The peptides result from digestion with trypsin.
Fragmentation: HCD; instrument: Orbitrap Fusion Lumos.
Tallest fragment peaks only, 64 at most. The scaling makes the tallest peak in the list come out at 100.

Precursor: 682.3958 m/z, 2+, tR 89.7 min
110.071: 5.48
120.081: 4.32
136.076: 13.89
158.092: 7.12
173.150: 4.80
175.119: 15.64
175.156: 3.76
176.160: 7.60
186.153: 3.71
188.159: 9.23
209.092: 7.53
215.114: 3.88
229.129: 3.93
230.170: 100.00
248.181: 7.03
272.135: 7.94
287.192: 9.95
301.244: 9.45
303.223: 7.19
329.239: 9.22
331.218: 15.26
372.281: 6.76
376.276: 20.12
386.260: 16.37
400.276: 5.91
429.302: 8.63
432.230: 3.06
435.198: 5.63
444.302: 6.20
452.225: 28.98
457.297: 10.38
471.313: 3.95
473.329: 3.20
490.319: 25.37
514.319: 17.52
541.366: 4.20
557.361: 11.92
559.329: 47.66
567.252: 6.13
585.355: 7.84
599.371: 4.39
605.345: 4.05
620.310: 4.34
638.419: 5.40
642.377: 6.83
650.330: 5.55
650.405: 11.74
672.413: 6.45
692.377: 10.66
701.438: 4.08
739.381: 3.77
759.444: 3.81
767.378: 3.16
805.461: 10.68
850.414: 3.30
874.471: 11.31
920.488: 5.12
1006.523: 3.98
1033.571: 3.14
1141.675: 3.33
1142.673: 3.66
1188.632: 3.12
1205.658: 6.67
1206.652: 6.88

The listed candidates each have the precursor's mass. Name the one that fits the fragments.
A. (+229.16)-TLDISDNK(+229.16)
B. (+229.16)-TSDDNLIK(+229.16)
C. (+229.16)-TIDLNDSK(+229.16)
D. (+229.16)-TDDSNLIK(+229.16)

Answer A: (+229.16)-TLDISDNK(+229.16). Totals of matched b and y ions: 13 for A, 3 for B, 9 for C and 3 for D.

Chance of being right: 99%
Fragment ions:
m/z 376.276: y1 +K(+229.16)
m/z 490.319: y2 +N
m/z 605.345: y3 +D
m/z 692.377: y4 +S
m/z 805.461: y5 +I
m/z 920.488: y6 +D
m/z 1033.571: y7 +L
m/z 331.218: b1 +(+229.16)-T
m/z 444.302: b2 +L
m/z 559.329: b3 +D
m/z 672.413: b4 +I
m/z 759.444: b5 +S
m/z 874.471: b6 +D
m/z 303.223: a1
m/z 230.170: whole tag